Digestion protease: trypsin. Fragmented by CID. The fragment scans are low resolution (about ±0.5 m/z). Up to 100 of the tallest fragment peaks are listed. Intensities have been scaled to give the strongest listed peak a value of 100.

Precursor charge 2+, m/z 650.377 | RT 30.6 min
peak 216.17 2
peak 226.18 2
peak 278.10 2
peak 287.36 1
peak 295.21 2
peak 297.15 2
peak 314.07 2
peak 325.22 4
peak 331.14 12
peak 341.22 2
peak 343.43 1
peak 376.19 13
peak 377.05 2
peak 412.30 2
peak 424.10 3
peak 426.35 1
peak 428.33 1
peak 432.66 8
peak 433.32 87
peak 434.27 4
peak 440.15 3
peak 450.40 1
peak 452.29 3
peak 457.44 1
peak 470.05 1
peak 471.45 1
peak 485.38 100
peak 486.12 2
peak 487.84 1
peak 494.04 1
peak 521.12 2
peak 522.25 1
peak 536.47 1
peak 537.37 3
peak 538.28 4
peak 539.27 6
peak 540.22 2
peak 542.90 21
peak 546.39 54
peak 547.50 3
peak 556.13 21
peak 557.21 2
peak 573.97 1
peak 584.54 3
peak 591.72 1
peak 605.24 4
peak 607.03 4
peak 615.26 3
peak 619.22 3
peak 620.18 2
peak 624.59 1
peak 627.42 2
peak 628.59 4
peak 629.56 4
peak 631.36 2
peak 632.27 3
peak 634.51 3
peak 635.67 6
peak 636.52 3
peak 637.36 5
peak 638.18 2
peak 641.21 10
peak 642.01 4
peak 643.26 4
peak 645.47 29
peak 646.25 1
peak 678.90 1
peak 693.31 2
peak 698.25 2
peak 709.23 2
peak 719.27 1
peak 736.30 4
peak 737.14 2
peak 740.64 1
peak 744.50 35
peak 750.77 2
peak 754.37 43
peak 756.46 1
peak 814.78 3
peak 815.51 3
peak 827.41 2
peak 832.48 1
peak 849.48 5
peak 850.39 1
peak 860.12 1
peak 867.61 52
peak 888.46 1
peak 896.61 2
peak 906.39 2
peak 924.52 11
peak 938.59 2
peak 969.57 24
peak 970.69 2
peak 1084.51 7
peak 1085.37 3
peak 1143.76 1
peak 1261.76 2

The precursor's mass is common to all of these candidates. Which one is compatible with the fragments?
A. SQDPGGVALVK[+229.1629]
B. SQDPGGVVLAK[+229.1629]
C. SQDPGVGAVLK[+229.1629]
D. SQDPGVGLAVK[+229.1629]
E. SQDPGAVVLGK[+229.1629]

SQDPGAVVLGK[+229.1629], choice E. Matched fragment ions of the b and y series: 12 for A, 13 for B, 13 for C, 15 for D and 18 for E.

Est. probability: 0.99
Annotation: 485.38 = y8²⁺, 433.32 = y2, 546.39 = y3, 867.61 = b9, 754.37 = b8, 744.50 = y5, 645.47 = y4, 969.57 = y8, 556.13 = b6, 542.90 = y9²⁺, 376.19 = y1, 331.14 = b3, 924.52 = b10, 641.21 = p-H2O²⁺, 539.27 = b6-NH3, 637.36 = b7-H2O, 849.48 = b9-H2O, 434.27 = y2 M+1, 538.28 = b6-H2O, 607.03 = y10²⁺, 736.30 = b8-H2O, 547.50 = y3 M+1, 815.51 = y6, 737.14 = b8-H2O M+1, 638.18 = b7-H2O M+1, 216.17 = b2, 970.69 = y8 M+1, 557.21 = b6 M+1, 540.22 = b6-NH3 M+1, 377.05 = y1 M+1